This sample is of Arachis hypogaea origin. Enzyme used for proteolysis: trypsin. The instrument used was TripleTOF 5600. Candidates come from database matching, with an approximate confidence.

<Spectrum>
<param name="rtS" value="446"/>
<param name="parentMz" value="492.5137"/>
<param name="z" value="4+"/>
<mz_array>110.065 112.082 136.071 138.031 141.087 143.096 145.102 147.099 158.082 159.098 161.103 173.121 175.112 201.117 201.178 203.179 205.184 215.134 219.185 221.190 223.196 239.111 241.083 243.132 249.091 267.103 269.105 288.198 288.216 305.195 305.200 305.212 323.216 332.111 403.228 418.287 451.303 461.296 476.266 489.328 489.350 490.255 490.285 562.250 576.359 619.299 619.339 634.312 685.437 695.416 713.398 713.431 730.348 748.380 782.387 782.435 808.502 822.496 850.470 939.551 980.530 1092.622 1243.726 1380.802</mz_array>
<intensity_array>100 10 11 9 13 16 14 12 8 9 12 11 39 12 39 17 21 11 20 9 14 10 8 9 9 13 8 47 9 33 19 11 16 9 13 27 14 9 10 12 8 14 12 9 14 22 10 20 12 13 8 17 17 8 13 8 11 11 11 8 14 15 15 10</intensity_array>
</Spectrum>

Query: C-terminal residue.
R, arginine.

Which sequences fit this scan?
[iTRAQ8plex]-IASHHELQQSEDLR
Reliability: confident

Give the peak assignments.
  288.198 y2
  403.228 y3
  619.299 y5
  418.287 b1
  489.328 b2
  576.359 b3
  713.431 b4
  850.470 b5
  490.255 b6^2+
  1092.622 b7
  730.348 y6-NH3
  695.416 b4-H2O
  305.212 tag ion

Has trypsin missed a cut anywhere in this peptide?
No missed cleavages.

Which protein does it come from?
PX domain-containing protein (Ahy_A02g005642, A0A445E7D1), residues 145 to 158.